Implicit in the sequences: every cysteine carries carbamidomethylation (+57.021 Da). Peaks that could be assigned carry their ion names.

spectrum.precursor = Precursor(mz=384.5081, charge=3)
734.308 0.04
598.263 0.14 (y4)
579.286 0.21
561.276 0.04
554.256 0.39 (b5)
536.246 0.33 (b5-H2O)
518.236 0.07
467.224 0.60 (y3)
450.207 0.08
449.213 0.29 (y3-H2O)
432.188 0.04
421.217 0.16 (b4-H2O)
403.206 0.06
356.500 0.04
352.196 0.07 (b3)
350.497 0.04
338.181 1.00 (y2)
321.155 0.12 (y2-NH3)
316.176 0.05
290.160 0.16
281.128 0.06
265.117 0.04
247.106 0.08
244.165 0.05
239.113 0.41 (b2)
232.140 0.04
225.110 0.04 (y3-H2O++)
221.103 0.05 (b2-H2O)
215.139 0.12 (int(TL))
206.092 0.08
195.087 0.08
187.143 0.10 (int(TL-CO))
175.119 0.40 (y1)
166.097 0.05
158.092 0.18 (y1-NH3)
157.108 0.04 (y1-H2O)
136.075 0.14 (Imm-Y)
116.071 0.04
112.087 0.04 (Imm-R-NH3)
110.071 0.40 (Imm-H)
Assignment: HTLSDMEYR 0.99
Mods: none
Molecular formula: C48H74N14O17S
Monoisotopic mass: 1150.5077 Da
Explained intensity: 79%
Protein: Protein POF1B (POF1B, Q8WVV4)
Protein positions: 410-418
Taxon: Homo sapiens

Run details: Source organism: Homo sapiens. Enzyme used for proteolysis: trypsin. Fragmentation mode: HCD.